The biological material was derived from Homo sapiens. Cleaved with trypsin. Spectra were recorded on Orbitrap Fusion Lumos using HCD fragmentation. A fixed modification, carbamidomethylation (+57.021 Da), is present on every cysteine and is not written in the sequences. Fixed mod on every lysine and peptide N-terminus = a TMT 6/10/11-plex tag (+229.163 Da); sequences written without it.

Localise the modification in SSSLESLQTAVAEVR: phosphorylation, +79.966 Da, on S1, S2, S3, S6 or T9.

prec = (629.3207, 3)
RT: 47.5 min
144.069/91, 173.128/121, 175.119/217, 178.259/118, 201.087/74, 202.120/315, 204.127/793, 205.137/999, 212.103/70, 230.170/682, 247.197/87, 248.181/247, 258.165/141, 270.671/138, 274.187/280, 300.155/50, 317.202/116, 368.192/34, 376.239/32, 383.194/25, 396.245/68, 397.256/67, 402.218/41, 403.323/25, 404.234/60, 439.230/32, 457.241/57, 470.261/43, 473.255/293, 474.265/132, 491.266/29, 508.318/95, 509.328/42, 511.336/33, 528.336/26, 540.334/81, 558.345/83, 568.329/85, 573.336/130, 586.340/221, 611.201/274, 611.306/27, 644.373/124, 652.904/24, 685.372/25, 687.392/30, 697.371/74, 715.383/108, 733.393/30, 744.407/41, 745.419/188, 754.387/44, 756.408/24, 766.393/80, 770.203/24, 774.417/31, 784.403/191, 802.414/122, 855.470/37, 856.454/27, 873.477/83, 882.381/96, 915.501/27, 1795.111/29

The modification sits at S6, so the peptide is SSSLES(ph)LQTAVAEVR. ion(s): b3 at 491.266 and b5 at 733.393 | fits: S6 | does not fit: S3. With the modification on S6 there is a fit to y7 at 745.419 and y8 at 873.477; with it on T9 there is not. Judged by b2 at 404.234, b3 at 491.266 and b5 at 733.393, the fit is to S6 and not to S2.

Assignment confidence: 90%
Could also be: SSS(ph)LESLQTAVAEVR | 5%
Peak assignments (top candidate): 175.12 y1, 274.19 y2, 202.12 y3^2+, 474.27 y4, 573.34 y5, 644.37 y6, 745.42 y7, 873.48 y8, 317.20 b1, 404.23 b2, 491.27 b3, 733.39 b5, 457.24 y4-NH3, 855.47 y8-H2O, 856.45 y8-NH3, 473.26 b3-H2O, 586.34 b4-H2O, 715.38 b5-H2O, 802.41 b6-H3PO4, 882.38 b6-H2O, 915.50 b7-H3PO4, 376.24 a2, 300.16 internal VAE, 230.17 tag ion